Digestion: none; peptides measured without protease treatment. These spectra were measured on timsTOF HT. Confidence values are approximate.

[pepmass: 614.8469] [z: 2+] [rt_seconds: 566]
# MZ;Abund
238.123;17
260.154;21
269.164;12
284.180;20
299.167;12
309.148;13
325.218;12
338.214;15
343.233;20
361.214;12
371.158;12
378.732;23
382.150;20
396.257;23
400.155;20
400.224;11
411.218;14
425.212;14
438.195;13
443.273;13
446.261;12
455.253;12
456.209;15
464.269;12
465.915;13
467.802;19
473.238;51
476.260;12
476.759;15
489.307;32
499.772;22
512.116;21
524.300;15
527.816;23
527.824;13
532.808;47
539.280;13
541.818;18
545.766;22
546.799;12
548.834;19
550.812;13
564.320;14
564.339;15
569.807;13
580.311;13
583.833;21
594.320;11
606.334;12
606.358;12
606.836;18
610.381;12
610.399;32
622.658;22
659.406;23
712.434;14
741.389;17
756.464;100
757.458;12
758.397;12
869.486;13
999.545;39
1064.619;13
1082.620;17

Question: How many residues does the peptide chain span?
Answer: The peptide is 11 residues long.

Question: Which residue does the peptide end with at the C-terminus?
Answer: It is glutamine (Q).

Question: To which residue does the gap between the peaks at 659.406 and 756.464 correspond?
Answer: Peak-to-peak difference 97.058; matches proline (P), residue mass 97.053.

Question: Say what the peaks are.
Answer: 343.23 LKT internal, 361.21 y3, 378.73 y7^2+, 456.21 b4-17, 473.24 b4, 476.26 b9-18^2+, 476.76 b9-17^2+, 489.31 y4, 532.81 b10-18^2+, 541.82 b10^2+, 564.32 y10^2+, 606.33 precursor-17^2+, 659.41 y6, 756.46 y7, 999.55 y9, 1064.62 b10-18, 1082.62 b10

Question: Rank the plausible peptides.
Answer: TKENPGLKTIQ (confidence 0.99)